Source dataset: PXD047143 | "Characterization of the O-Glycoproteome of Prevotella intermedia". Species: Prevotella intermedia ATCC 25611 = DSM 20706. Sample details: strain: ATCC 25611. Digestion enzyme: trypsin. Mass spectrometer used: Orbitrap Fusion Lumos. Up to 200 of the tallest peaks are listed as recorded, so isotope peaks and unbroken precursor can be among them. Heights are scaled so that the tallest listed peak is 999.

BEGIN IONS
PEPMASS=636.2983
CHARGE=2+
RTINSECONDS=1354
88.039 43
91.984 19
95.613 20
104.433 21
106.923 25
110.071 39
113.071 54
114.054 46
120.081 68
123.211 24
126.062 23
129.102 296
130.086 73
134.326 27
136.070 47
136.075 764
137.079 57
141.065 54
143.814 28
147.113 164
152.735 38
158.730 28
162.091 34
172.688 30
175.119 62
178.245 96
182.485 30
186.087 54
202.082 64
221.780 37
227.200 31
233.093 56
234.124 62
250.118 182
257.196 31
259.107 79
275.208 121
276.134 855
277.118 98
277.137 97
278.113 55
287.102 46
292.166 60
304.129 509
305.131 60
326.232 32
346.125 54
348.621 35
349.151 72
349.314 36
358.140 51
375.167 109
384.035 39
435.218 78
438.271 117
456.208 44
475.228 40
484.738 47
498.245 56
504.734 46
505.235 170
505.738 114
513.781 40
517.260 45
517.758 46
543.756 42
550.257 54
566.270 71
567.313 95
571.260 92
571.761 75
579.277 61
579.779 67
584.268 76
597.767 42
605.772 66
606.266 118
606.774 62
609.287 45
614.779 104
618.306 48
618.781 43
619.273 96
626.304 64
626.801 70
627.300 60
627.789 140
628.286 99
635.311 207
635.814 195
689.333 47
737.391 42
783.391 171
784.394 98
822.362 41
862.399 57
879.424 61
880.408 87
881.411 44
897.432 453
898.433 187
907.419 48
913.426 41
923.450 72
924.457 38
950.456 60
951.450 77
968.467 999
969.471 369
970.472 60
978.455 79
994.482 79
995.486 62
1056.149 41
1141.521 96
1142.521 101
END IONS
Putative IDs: {"[+26.0157]-NYANSEEYKK": 0.55, "none of these": 0.45}
Explained peaks: 147.113 y1 | 275.208 y2 | 438.271 y3 | 567.313 y4 | 783.391 y6 | 897.432 y7 | 968.467 y8 | 484.738 y8^2 | 566.270 y9^2 | 141.065 b1 | 304.129 b2 | 375.167 b3 | 129.102 y1-H2O | 130.086 y1-NH3 | 257.196 y2-H2O | 879.424 y7-H2O | 880.408 y7-NH3 | 950.456 y8-H2O | 951.450 y8-NH3 | 287.102 b2-NH3 | 358.140 b3-NH3 | 113.071 a1 | 276.134 a2 | 627.789 precursor-NH3^2 | 186.087 internal AN | 202.082 internal NS | 292.166 internal YK | 346.125 internal SEE | 349.151 internal YAN | 136.075 immonium Y | 137.079 immonium Y isotope | 277.137 a2 isotope | 305.131 b2 isotope | 628.286 precursor-NH3^2 isotope | 784.394 y6 isotope | 881.411 y7-NH3 isotope | 898.433 y7 isotope | 969.471 y8 isotope | 970.472 y8 2nd isotope